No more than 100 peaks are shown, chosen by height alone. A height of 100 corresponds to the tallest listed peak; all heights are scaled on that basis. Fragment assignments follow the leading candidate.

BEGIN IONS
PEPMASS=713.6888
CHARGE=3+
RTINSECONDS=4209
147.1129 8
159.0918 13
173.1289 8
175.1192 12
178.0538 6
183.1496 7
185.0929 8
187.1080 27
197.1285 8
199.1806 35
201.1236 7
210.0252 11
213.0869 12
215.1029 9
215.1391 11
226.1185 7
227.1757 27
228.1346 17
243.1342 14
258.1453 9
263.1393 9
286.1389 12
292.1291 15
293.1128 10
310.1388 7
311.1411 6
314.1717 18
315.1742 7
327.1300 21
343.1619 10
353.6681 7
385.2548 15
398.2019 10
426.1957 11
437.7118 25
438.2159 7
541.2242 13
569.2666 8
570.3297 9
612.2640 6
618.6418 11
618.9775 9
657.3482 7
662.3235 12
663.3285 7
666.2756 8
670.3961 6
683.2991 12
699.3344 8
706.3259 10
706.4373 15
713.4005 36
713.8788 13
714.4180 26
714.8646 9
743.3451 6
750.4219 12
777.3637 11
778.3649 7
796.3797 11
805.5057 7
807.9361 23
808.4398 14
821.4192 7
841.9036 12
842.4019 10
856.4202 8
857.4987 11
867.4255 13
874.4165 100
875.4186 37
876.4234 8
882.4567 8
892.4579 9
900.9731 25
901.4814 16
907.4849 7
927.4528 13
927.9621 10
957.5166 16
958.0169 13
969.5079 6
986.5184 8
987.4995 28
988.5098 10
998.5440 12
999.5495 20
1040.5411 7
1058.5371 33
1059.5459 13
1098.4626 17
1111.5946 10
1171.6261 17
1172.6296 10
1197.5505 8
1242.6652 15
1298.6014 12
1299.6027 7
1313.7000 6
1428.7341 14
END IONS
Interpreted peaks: 175.1192 y1 | 258.1453 a3 | 286.1389 b3 | 327.1300 internal-PDN | 353.6681 y6++ | 426.1957 internal-PDNV | 437.7118 y8++ | 438.2159 y8++ isotope | 541.2242 internal-PDNVD | 569.2666 y5 | 612.2640 b6 | 618.6418 y18+++ | 618.9775 y18+++ isotope | 657.3482 y13++ | 706.3259 y6 | 777.3637 y7 | 778.3649 y7 isotope | 821.4192 y16++ | 874.4165 y8 | 875.4186 y8 isotope | 876.4234 y8 2nd isotope | 927.4528 y18++ | 927.9621 y18++ isotope | 987.4995 y9 | 988.5098 y9 isotope | 1040.5411 y10-H2O | 1058.5371 y10 | 1059.5459 y10 isotope | 1171.6261 y11 | 1172.6296 y11 isotope | 1242.6652 y12 | 1313.7000 y13 | 1428.7341 y14
Sequence: DGIPDNVDAALALPAHSYSGR
Estimated confidence: 99%
Modifications: none
Chemical formula: C92H143N27O32
Calculated monoisotopic mass: 2138.0392 Da
Protein match: Vitronectin (VTN, P04004)
Precursor neutral mass: 2138.045 Da

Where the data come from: Biological source: Homo sapiens. Recorded for this sample: material: lung tissue; clinical group: lung adenocarcinoma tumor; method: nanoLC-MS/MS, Q Exactive Plus, data-dependent, label-free. Frag. method: HCD.